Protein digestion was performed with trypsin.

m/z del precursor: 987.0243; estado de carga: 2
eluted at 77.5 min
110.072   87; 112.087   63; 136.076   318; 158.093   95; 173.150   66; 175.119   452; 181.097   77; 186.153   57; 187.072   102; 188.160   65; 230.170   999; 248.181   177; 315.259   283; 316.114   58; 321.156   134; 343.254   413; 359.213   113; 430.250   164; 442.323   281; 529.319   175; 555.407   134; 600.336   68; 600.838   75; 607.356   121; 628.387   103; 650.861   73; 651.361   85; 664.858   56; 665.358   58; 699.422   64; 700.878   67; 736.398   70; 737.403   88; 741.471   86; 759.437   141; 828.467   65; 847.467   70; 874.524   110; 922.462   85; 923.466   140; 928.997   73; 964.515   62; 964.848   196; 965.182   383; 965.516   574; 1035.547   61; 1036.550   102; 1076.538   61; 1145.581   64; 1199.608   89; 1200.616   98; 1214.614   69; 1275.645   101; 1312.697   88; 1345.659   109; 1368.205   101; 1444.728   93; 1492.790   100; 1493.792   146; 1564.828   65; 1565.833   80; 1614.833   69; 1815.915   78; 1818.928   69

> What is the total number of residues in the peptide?
It contains 17 residues.

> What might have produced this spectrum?
(+229.16)-EAVVAEAEADIATEVAR
Confidence: firm
Runners-up: -

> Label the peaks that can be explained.
immonium R-NH3 112.087
y1-NH3 158.093
y1 175.119
intact tag 230.170
b1 359.213
b2 430.250
b3 529.319
b4 628.387
b5 699.422
y7 759.437
b6 828.467
y11 1145.581
b10 1214.614
y13 1345.659
y14 1444.728
y16 1614.833

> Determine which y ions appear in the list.
y1, y7, y11, y13, y14 and y16.

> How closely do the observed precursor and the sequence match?
Computed m/z 987.0231, giving +1.2 ppm error.

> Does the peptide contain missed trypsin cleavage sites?
No, none.

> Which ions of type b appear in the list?
b1, b2, b3, b4, b5, b6 and b10.